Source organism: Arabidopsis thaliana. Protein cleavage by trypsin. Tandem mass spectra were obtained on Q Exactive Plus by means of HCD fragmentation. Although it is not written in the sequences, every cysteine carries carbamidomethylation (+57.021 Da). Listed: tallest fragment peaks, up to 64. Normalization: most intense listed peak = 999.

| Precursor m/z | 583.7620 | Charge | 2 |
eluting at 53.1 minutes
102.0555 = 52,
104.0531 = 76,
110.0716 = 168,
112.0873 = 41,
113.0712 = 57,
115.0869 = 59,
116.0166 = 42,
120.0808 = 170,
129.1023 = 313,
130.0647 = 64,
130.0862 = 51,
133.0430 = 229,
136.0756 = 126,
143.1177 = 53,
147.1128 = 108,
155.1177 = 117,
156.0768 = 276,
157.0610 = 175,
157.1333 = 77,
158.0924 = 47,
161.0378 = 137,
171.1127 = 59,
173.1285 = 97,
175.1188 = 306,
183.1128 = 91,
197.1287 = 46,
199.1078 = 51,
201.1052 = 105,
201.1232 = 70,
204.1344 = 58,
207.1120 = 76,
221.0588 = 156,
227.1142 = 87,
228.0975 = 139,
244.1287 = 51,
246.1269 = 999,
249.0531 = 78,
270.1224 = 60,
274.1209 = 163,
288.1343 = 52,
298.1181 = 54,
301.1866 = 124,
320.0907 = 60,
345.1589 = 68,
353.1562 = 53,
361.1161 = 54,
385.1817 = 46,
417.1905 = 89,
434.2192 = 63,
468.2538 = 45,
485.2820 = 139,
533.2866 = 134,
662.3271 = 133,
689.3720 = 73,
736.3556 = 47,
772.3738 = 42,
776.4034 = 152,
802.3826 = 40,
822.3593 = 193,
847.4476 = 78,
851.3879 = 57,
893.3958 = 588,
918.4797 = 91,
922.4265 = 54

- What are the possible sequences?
  * CIACEVCVR: firm, 99%

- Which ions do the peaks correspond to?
  102.0555	imm. E
112.0873	imm. R-NH3
133.0430	a1
158.0924	y1-NH3
175.1188	y1
246.1269	a2
274.1209	b2
345.1589	b3
361.1161	int(ACE)
417.1905	y3-NH3
434.2192	y3
533.2866	y4
662.3271	y5
822.3593	y6
893.3958	y7

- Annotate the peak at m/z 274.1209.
  m/z 274.1209 corresponds to b2, i.e. the first 2 residues (CI), charge 1+.